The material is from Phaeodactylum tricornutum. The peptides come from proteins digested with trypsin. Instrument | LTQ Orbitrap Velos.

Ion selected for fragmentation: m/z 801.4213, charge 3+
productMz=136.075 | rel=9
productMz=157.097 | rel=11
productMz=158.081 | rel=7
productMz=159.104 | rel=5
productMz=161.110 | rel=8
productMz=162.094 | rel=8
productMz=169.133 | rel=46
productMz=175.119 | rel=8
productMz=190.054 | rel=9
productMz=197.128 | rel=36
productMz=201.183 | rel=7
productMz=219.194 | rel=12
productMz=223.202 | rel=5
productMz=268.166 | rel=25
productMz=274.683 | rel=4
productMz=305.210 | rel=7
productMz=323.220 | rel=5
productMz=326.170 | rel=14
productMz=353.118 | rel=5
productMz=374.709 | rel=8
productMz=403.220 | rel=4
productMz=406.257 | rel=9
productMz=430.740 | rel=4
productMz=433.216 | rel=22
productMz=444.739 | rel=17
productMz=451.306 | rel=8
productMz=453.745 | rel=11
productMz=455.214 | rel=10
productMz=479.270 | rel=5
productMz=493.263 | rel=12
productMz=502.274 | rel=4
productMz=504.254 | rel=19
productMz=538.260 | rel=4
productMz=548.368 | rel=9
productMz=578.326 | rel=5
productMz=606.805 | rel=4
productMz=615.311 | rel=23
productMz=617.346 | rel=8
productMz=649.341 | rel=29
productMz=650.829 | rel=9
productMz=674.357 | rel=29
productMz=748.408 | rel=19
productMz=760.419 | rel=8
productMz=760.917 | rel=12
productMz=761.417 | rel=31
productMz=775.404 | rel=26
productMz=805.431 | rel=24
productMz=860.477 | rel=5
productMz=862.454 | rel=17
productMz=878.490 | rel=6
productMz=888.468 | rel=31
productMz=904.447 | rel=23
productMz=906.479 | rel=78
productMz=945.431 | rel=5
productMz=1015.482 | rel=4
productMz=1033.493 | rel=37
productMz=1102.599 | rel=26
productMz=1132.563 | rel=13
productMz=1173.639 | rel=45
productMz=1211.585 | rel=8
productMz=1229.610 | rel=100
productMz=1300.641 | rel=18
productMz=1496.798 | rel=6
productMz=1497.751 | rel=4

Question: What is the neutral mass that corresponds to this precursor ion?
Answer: 2401.242 Da, which is the difference m/z − 1.00728 multiplied by 3.

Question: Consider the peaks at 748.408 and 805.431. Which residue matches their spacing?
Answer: A difference of 57.023 is observed; it matches glycine (G), residue mass 57.021.

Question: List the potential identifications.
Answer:
#1 [iTRAQ8plex]-TAGDVGTPVAPVEETGLAGSGGR, firm, 99%

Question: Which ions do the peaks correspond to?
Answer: int VG at 157.10, int PV-CO at 169.13, y1 at 175.12, int PV at 197.13, int PVA at 268.17, intact tag at 305.21, int PVE at 326.17, b1 at 406.26, y5 at 433.22, int PVEE at 455.21, y6 at 504.25, y13-NH3++ at 606.81, y13++ at 615.31, y7 at 617.35, b4 at 649.34, y14++ at 650.83, y8 at 674.36, b5 at 748.41, y9 at 775.40, b6 at 805.43, a7 at 878.49, b7-H2O at 888.47, y10 at 904.45, b7 at 906.48, y11-H2O at 1015.48, y11 at 1033.49, b9 at 1102.60, y12 at 1132.56, b10 at 1173.64, y13-H2O at 1211.59, y13 at 1229.61, y14 at 1300.64, y16 at 1496.80